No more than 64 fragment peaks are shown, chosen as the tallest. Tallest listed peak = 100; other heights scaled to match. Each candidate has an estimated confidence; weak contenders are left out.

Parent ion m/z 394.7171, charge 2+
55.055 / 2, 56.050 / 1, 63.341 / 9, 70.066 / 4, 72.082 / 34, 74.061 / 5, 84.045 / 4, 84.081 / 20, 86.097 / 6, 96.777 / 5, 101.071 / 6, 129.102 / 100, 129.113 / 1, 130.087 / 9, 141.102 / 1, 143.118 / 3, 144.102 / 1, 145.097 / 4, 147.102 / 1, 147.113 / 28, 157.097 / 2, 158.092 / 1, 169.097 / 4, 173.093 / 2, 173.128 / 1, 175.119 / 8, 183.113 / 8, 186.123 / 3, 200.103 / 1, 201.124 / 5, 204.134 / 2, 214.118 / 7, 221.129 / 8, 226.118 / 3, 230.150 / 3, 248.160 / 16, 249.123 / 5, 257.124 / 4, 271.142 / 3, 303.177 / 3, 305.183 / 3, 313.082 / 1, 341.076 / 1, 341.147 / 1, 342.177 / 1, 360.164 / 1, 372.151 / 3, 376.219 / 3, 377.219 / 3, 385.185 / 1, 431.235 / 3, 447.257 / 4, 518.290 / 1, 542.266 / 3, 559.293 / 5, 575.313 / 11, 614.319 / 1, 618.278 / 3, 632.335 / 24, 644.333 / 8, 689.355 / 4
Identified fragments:
ion	m/z
y1+ +K	147.11
y2+ +T	248.16
y3+ +Q	376.22
y4+ +A	447.26
y5+ +A	518.29
y6+ +G	575.31
y7+ +G	632.34
b1+ +[Carbamidomethyl]-V	157.10
b2+ +G	214.12
b3+ +G	271.14
b4+ +A	342.18
y1-NH3+	130.09
y2-H2O+	230.15
y7-H2O+	614.32
a1+	129.10
a2+	186.12
internal AQ	200.10
internal GGAA	257.12
immonium V	72.08
immonium T	74.06
immonium Q-NH3	84.05
immonium K-NH3	84.08
immonium Q	101.07
Proposed peptides:
* [Carbamidomethyl]-VGGAAQTK, probability 85%
* other, probability 15%
Mass error: +1.1 ppm
Intensity explained: 69%
Measured neutral mass: 787.420 Da

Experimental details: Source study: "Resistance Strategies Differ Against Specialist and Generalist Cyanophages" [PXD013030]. Recorded for this sample: organism: Synechococcus; treatment: cyanophage infection. enzyme=trypsin. Spectra were acquired by HCD fragmentation; the instrument was Q Exactive.